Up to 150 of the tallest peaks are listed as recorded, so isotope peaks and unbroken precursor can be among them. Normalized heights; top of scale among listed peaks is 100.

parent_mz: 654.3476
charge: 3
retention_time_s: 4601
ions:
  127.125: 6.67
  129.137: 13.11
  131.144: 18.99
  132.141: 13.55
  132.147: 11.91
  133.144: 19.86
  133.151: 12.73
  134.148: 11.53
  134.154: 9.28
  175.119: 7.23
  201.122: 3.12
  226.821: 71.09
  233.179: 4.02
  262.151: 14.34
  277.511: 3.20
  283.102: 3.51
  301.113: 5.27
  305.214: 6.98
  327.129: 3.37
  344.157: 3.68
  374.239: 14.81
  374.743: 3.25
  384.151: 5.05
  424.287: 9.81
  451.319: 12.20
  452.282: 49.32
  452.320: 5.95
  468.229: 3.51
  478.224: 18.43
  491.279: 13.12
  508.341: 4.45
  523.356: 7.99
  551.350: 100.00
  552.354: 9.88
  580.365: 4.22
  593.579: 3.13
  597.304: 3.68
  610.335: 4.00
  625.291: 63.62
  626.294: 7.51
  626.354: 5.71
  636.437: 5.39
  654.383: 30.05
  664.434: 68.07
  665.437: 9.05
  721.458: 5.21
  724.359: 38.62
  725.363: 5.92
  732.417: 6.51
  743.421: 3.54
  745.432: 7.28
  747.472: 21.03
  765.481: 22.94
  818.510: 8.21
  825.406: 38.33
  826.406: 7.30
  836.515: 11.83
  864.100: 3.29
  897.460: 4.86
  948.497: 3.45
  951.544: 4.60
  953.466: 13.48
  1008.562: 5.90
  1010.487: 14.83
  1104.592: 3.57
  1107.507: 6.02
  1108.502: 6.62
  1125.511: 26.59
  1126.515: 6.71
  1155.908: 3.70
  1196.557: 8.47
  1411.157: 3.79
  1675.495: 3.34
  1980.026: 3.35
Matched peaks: 175.119 -> y1, 262.151 -> y2, 478.224 -> y4, 625.291 -> y5, 724.359 -> y6, 825.406 -> y7, 953.466 -> y8, 1010.487 -> y9, 1125.511 -> y10, 1196.557 -> y11, 452.282 -> b1, 551.350 -> b2, 664.434 -> b3, 765.481 -> b4, 836.515 -> b5, 951.544 -> b6, 1008.562 -> b7, 468.229 -> y8-H2O²⁺, 1107.507 -> y10-H2O, 747.472 -> b4-H2O, 818.510 -> b5-H2O, 424.287 -> a1, 523.356 -> a2, 636.437 -> a3, 201.122 -> int. TV, 301.113 -> int. N[Deamidated]GQ, 305.214 -> intact tag, 127.125 -> tag reporter, 129.137 -> tag reporter, 131.144 -> tag reporter, 132.141 -> tag reporter, 132.147 -> tag reporter, 133.144 -> tag reporter, 133.151 -> tag reporter, 134.148 -> tag reporter, 134.154 -> tag reporter, 552.354 -> b2+i, 626.294 -> y5+i, 665.437 -> b3+i, 725.363 -> y6+i, 826.406 -> y7+i, 1108.502 -> y10-H2O+i, 1126.515 -> y10+i
Putative IDs:
  [TMTpro]-FVITAN[Deamidated]GQTVFSESR	0.99
PTMs: a TMTpro tag on the N-terminus and deamidation on N6
Elemental formula: C81[13C]7H138N20[15N]2O28
Calculated mass: 1960.0226 Da
Backbone bonds with an ion: 13 of 14
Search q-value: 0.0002
Measured neutral mass: 1960.021 Da

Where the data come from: Enzymatic digestion was performed using trypsin. Spectra from Orbitrap Fusion Lumos.